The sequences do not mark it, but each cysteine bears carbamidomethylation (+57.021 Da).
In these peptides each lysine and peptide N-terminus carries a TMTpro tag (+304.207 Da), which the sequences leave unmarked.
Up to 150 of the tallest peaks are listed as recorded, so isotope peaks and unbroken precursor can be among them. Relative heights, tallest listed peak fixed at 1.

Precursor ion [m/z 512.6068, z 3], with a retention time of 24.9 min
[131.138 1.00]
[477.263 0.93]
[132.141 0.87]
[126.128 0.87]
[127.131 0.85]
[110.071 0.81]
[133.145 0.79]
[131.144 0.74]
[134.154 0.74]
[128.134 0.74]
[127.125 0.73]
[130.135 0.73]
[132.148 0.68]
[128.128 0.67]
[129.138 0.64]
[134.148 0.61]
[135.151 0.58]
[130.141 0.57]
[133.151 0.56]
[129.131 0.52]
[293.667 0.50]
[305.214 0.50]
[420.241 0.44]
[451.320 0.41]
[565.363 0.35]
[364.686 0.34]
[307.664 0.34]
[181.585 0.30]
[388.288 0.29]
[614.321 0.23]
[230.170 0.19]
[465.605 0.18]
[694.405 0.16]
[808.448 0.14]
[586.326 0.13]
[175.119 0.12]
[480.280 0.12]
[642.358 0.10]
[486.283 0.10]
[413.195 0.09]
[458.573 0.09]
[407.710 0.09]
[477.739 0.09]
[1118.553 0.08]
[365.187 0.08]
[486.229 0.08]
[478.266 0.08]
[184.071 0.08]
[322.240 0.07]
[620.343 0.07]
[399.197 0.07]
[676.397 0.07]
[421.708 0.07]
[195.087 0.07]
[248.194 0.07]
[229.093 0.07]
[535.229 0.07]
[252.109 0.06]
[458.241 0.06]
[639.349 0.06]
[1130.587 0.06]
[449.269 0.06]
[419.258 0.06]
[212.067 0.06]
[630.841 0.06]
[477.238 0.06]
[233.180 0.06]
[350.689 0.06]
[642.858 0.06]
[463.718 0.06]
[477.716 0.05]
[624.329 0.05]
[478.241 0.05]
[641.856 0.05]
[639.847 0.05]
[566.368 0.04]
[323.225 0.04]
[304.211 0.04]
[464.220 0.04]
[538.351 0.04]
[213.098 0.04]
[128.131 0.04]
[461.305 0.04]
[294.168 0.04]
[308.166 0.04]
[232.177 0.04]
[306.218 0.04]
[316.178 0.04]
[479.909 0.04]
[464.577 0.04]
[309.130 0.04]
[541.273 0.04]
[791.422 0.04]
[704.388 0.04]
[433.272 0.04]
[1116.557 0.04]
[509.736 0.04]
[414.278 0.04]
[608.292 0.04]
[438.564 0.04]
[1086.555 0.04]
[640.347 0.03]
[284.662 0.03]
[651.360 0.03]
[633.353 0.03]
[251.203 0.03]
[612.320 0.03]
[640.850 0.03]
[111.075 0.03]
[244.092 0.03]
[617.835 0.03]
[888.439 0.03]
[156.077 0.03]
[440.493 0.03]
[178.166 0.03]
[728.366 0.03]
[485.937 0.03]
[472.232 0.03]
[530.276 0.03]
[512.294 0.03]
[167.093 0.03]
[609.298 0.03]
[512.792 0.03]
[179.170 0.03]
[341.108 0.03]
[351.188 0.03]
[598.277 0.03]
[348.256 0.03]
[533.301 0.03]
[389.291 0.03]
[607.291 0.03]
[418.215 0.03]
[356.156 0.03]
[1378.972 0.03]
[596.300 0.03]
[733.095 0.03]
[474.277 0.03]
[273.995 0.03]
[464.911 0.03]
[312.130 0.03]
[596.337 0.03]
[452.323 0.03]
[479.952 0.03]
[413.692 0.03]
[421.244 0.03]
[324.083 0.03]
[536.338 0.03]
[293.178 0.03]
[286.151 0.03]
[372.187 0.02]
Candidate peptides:
1. DHGNNENK (prob. 80%)
2. DGHNNENK (prob. 20%)
Precursor neutral mass: 1534.799 Da
Interpreted peaks (top candidate): [(110.071, "H immonium"), (111.075, "H immonium iso1"), (126.128, "reporter ion"), (127.125, "reporter ion"), (127.131, "reporter ion"), (128.128, "reporter ion"), (128.131, "reporter ion"), (128.134, "reporter ion"), (129.131, "reporter ion"), (129.138, "reporter ion"), (130.135, "reporter ion"), (130.141, "reporter ion"), (131.138, "reporter ion"), (131.144, "reporter ion"), (132.141, "reporter ion"), (132.148, "reporter ion"), (133.145, "reporter ion"), (133.151, "reporter ion"), (134.148, "reporter ion"), (134.154, "reporter ion"), (135.151, "reporter ion"), (305.214, "tag ion"), (306.218, "tag ion iso1"), (307.664, "b3 2+"), (308.166, "y5 3+"), (309.130, "internal HGN"), (364.686, "b4 2+"), (365.187, "b4 2+ iso1"), (413.195, "b5-NH3 2+"), (420.241, "b1"), (421.244, "b1 iso1"), (421.708, "b5 2+"), (451.320, "y1"), (452.323, "y1 iso1"), (477.716, "b6-NH3 2+"), (486.229, "b6 2+"), (565.363, "y2"), (566.368, "y2 iso1"), (586.326, "a3"), (614.321, "b3"), (676.397, "y3-H2O"), (694.405, "y3"), (728.366, "b4"), (791.422, "y4-NH3"), (808.448, "y4")]

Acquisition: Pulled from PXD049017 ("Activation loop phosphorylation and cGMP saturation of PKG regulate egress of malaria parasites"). The specimen is from Plasmodium falciparum 3D7. Experimental condition: strain: 3D7; material: schizonts; treatment: compound 2 for 2 h then washout for 15 min; extract: phosphopeptides (SMOAC TiO2 and Fe-NTA), high pH reversed-phase fraction; tmt mix: PKG-GFP control, pkg T695A and pkg T695E lines (rapamycin treated), 3 biological x 2 technical replicates; fraction: 4. The protease used was trypsin. Fragment spectra were generated by HCD and measured on Orbitrap Eclipse.